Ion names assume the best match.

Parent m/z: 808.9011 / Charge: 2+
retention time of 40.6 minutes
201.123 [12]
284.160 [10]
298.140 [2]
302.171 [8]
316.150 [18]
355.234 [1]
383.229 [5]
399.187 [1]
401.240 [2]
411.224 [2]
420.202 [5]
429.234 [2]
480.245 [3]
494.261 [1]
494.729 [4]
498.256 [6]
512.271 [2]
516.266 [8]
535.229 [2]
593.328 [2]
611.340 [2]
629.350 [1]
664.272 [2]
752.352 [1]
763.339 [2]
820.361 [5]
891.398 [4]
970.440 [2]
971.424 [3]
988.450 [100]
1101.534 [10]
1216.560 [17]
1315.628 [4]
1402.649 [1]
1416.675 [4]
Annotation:
420.202: y3
535.229: y4
664.272: y5
763.339: y6
820.361: y7
891.398: y8
988.450: y9
494.729: y9^2+
1101.534: y10
1216.560: y11
1315.628: y12
1416.675: y13
201.123: b2
302.171: b3
401.240: b4
516.266: b5
629.350: b6
970.440: y9-H2O
971.424: y9-NH3
284.160: b3-H2O
383.229: b4-H2O
498.256: b5-H2O
611.340: b6-H2O
298.140: TVD-H2O internal
316.150: TVD internal
429.234: ITVD internal
Interpretation: SITVDIPAGVEDNMR (high, 99%)
PTMs: none | Backbone bonds with an ion: 11 of 14 | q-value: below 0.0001 | Source protein: DnaJ homolog 1, mitochondrial (CTHT_0030270, G0S3Q7) | Residues: 273-287

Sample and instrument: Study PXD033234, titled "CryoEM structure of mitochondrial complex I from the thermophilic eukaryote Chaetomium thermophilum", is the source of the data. This one is from Thermochaetoides thermophila. Proteins were cut into peptides with trypsin. Recorded with HCD fragmentation (instrument: Orbitrap Fusion Lumos).